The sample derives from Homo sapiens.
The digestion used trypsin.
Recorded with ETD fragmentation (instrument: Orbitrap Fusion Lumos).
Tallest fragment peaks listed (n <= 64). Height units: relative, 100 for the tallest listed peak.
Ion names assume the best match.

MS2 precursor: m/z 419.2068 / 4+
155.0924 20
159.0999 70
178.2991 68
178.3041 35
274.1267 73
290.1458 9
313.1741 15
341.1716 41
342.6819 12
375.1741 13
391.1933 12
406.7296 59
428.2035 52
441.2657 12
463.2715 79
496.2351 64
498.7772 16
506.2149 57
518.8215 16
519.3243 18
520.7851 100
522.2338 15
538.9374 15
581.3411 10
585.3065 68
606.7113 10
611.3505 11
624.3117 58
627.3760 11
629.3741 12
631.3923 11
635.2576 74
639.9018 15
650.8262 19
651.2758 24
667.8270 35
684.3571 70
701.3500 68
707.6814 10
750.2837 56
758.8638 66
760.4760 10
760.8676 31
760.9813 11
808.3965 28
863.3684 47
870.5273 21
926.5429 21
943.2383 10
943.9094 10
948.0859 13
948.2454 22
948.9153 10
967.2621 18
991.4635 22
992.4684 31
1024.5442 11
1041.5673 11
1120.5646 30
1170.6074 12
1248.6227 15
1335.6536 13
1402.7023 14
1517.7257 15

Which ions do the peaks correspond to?
- 520.79: c8^2+
- 463.27: c7^2+
- 635.26: z5
- 274.13: z2
- 159.10: z1
- 684.36: c5
- 585.31: c9^2+
- 701.35: c11^2+
- 758.86: c12^2+
- 496.24: z8^2+
- 406.73: c6^2+
- 624.31: z10^2+
- 506.21: z4
- 750.28: z6
- 428.20: c3
- 863.37: z7
- 341.17: c2
- 667.83: z11^2+
- 760.87: z12^2+
- 992.47: z8+H
- 1120.56: z9+H
- 651.28: y5
- 991.46: z8
- 155.09: c1
- 650.83: c10^2+
- 522.23: y4
- 1248.62: z10+H
- 375.17: z3
- 1335.65: z11+H
- 391.19: y3
- 342.68: c5^2+
- 290.15: y2

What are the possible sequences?
HWSQKKLDEMTDR
How sure: 99%
Next best: none

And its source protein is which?
Probable ATP-dependent RNA helicase DDX23 (DDX23, Q9BUQ8), residues 356 to 368.

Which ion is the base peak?
The peak at m/z 520.7851 comes from c8^2+, that is, the first 8 residues (HWSQKKLD), charge 2+.

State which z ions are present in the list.
z1, z2, z3, z4, z5, z6, z7, z8, z10, z11 and z12.

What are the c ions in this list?
c1, c2, c3, c5, c6, c7, c8, c9, c10, c11 and c12.